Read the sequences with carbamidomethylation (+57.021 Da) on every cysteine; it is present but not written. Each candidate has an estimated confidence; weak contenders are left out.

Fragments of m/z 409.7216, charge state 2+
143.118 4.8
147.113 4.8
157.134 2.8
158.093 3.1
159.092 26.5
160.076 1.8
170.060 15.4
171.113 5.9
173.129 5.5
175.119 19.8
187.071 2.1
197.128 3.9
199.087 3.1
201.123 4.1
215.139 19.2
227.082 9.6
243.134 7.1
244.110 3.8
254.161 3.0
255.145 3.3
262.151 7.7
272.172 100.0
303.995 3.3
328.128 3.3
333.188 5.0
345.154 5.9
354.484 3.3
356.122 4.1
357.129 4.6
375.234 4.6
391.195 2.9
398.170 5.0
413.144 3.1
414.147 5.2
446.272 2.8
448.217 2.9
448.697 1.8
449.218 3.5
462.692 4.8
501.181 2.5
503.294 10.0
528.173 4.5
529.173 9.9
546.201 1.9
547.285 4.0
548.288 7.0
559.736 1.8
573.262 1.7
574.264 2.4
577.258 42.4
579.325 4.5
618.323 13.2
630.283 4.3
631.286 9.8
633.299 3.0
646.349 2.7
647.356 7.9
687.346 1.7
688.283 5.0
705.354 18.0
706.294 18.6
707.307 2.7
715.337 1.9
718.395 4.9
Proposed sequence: LSDQLSR, probability 0.95
Formula: C33H59N11O13 | Monoisotopic mass: 817.4294 Da | Precursor error: -0.9 ppm | Intensity explained: 17% | Bonds covered: 6 of 6 | Species: Bos taurus | Neutral mass: 817.429 Da | Order taken from the database: none
Peak assignments:
mz,ion
158.09,y1-NH3
173.13,a2
175.12,y1
201.12,b2
262.15,y2
375.23,y3
503.29,y4
618.32,y5
687.35,y6-H2O
705.35,y6

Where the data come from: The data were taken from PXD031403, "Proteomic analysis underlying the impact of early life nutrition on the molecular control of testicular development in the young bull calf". Source species: Bos taurus. Recorded for this sample: material: testes parenchyma. Cleaved with trypsin. Data were collected with HCD fragmentation on Q Exactive.